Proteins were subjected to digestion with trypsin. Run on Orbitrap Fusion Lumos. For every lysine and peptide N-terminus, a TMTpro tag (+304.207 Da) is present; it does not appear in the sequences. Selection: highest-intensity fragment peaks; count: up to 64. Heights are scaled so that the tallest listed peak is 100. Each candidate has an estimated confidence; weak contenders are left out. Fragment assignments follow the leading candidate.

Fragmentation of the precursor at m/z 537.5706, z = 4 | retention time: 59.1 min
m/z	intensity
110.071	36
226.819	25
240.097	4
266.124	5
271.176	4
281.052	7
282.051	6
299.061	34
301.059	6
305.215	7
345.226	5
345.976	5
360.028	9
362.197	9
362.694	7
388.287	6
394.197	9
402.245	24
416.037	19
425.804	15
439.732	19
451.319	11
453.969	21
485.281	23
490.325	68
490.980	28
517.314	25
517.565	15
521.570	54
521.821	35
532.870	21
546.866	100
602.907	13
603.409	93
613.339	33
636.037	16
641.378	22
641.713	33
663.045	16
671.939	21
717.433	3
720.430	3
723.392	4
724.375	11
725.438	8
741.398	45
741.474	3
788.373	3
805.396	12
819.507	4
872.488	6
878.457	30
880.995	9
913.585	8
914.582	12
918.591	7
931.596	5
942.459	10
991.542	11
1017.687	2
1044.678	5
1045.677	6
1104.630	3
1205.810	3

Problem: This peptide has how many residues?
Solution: Peptide length = 13 residues.

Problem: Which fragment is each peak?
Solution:
345.226 y_3 +GLR
402.245 y_4 +G
805.396 y_7 +QQM(+15.99)
942.459 y_8 +H
425.804 b_2++ +LK
490.325 b_3++ +E
546.866 b_4++ +I
1205.810 b_5 +I
603.409 b_5++
671.939 b_6++ +H
490.980 b_7+++ +Q
271.176 y_2-NH3
485.281 y_5-CH4SO
613.339 y_6-CH4SO
741.398 y_7-CH4SO
788.373 y_7-NH3
878.457 y_8-CH4SO
991.542 y_9-CH4SO
1104.630 y_10-CH4SO
521.570 parent-CH4SO++++
110.071 Imm-H
305.215 intact tag
521.821 parent-CH4SO++++ M+1

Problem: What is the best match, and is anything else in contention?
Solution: LKEIIHQQM(+15.99)GGLR, probability 99%

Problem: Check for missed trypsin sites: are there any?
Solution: Count: 1. Location: after K2.

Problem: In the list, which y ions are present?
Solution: y3, y4, y7 and y8.

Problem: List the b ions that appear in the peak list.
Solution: b2, b3, b4, b5, b6 and b7.

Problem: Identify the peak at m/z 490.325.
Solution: What appears at m/z 490.325 is b_3++, namely the first 3 residues (LKE), charge 2+.